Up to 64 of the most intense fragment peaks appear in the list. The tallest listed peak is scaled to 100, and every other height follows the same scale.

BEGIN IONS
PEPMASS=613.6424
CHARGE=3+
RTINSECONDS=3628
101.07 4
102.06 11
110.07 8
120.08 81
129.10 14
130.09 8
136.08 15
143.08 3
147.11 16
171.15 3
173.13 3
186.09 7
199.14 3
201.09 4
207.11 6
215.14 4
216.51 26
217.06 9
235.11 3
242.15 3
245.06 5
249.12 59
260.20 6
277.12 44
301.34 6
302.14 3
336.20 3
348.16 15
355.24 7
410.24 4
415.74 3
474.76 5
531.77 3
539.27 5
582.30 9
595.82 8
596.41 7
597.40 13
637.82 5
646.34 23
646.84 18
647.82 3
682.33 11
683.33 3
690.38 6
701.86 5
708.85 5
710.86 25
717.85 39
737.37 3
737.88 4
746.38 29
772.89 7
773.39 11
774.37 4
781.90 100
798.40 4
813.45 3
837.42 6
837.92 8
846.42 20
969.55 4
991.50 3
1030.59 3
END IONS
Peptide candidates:
1. FEAAETLEEAAMRSRK	firm, 99%
PTMs: none; Chemical formula: C77H127N23O27S; Calculated monoisotopic mass: 1837.8992 Da; Mass error: +3.3 ppm; Bonds covered: 10 of 15; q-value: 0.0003
Ions assigned: 102.06: E immonium, 120.08: F immonium, 129.10: y1-H2O, 130.09: y1-NH3, 143.08: AA internal, 147.11: y1, 201.09: EA internal, 215.14: TL internal, 249.12: a2, 277.12: b2, 302.14: AET internal, 348.16: b3, 410.24: y7 2+, 474.76: y8 2+, 539.27: y9 2+, 595.82: y10 2+, 646.34: y11 2+, 701.86: y12-H2O 2+, 710.86: y12 2+, 737.37: y13-H2O 2+, 737.88: y13-NH3 2+, 746.38: y13 2+, 772.89: y14-H2O 2+, 773.39: y14-NH3 2+, 781.90: y14 2+, 837.42: y15-H2O 2+, 837.92: y15-H2O 2+ 13C, 846.42: y15 2+

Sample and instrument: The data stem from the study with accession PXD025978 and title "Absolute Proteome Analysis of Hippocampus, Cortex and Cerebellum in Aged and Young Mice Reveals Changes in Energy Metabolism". The biological source of the sample is Mus musculus. Experimental condition: strain: C57BL/10J; extract: SDS lysate, MED FASP LysC and trypsin digest. Cleavage enzyme: trypsin. MS2 spectra: HCD, acquired on Q Exactive HF.